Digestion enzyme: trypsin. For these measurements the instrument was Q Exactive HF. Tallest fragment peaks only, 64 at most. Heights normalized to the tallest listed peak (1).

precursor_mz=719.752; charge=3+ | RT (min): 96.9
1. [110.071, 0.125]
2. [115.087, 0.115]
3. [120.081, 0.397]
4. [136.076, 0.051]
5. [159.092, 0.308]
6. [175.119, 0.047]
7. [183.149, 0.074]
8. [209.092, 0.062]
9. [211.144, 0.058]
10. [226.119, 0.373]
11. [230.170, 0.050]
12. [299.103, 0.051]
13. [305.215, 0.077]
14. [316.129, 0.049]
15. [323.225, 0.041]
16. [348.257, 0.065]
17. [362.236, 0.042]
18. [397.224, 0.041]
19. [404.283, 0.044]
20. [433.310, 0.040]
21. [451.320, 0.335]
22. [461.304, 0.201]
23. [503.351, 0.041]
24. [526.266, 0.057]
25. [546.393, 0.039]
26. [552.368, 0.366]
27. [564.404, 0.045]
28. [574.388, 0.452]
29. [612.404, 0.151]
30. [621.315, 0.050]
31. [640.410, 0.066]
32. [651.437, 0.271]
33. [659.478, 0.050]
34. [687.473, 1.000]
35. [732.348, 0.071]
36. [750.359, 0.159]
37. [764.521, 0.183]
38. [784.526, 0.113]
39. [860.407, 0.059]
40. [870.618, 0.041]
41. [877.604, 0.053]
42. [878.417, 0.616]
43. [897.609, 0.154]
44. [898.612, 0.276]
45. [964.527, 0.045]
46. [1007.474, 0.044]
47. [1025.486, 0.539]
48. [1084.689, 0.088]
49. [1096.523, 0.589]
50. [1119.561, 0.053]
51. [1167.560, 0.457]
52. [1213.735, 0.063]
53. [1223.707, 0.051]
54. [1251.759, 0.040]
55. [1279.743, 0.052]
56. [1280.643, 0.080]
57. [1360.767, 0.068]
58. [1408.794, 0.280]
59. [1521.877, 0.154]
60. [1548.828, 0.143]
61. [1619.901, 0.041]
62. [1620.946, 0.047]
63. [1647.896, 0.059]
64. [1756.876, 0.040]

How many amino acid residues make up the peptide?
14 residues.

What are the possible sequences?
  (+304.21)-NDSEQFAALLLVTK(+304.21) [99%]

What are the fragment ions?
m/z 878.417: b5
m/z 1096.523: b7
m/z 1025.486: b6
m/z 1167.560: b8
m/z 120.081: imm F
m/z 552.368: y2
m/z 451.320: y1
m/z 651.437: y3
m/z 764.521: y4
m/z 750.359: b4
m/z 1280.643: b9
m/z 305.215: intact tag
m/z 732.348: b4-H2O
m/z 860.407: b5-H2O
m/z 877.604: y5
m/z 621.315: b3
m/z 1007.474: b6-H2O
m/z 433.310: y1-H2O